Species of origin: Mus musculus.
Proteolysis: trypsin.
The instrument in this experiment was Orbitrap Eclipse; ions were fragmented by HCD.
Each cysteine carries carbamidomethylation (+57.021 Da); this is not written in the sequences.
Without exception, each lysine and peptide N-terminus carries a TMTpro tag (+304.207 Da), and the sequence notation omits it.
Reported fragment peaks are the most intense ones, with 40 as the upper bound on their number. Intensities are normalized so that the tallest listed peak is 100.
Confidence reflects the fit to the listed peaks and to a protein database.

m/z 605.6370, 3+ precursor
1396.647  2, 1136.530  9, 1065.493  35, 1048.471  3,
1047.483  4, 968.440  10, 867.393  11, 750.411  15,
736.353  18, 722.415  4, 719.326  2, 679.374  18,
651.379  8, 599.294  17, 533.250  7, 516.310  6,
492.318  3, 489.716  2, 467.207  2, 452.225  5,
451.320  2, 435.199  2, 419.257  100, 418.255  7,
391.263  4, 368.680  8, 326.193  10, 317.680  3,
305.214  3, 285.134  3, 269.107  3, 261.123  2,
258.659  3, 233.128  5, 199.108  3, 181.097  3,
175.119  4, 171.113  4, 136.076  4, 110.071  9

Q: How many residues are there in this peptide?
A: 12 residues in total.

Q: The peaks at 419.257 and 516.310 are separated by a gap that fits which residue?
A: Gap: 97.053 | Match: proline (P) | Residue mass: 97.053

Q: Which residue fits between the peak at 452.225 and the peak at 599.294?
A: The observed gap, 147.069, agrees with the residue mass of phenylalanine (F), 147.068.

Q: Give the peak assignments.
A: 110.071: immonium H, 136.076: immonium Y, 171.113: int PT-CO, 175.119: y1+, 181.097: int PT-H2O, 199.108: int PT, 233.128: int PY-CO, 261.123: int PY, 269.107: int MH, 285.134: int HF, 305.214: tag ion, 368.680: y5++, 391.263: a1+, 419.257: b1+, 435.199: y3-NH3+, 452.225: y3+, 467.207: int PTMH, 516.310: b2+, 533.250: y8++, 599.294: y4+, 651.379: a3+, 679.374: b3+, 719.326: y5-NH3+, 722.415: a4+, 736.353: y5+, 750.411: b4+, 867.393: y6+, 968.440: y7+, 1047.483: y8-H2O+, 1048.471: y8-NH3+, 1065.493: y8+, 1136.530: y9+, 1396.647: y11+

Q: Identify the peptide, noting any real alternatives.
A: NPYAPTMHFNYR
Reliability: 99%

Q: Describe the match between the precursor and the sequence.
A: Compared with the calculated m/z (605.6371), the error amounts to -0.2 ppm.